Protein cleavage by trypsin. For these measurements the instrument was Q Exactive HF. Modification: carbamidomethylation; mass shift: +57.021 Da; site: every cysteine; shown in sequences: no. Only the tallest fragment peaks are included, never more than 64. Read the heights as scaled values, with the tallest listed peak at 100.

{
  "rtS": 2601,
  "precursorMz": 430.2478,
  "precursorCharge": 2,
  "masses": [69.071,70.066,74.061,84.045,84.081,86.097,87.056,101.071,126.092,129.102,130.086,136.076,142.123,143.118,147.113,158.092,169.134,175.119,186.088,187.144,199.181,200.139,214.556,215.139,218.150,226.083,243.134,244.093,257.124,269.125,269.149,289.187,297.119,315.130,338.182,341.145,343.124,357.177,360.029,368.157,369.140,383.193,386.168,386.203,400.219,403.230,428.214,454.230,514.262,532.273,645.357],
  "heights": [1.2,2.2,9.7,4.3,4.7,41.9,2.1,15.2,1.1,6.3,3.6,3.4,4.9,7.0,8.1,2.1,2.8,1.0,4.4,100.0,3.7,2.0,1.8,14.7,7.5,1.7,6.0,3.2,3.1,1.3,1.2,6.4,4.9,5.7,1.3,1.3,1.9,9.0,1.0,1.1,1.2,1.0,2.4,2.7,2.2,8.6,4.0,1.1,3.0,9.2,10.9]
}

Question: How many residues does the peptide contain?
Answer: 8 amino acid residues.

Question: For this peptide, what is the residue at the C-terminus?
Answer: K = lysine.

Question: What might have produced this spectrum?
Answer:
1. TLIENAAK	near certain

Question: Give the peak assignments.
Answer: 147.113 = y1+; 218.150 = y2+; 289.187 = y3+; 403.230 = y4+; 532.273 = y5+; 645.357 = y6+; 215.139 = b2+; 129.102 = y1-H2O+; 130.086 = y1-NH3+; 200.139 = y2-H2O+; 386.203 = y4-NH3+; 514.262 = y5-H2O+; 74.061 = a1+; 187.144 = a2+; 158.092 = internal NA-CO; 186.088 = internal NA; 226.083 = internal EN-H2O; 243.134 = internal IE; 244.093 = internal EN; 257.124 = internal NAA; 297.119 = internal ENA-H2O; 315.130 = internal ENA; 357.177 = internal IEN; 386.168 = internal ENAA; 428.214 = internal IENA; 84.045 = imm E-H2O; 84.081 = imm K-NH3; 86.097 = imm L/I; 87.056 = imm N

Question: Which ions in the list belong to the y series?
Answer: y1, y2, y3, y4, y5 and y6.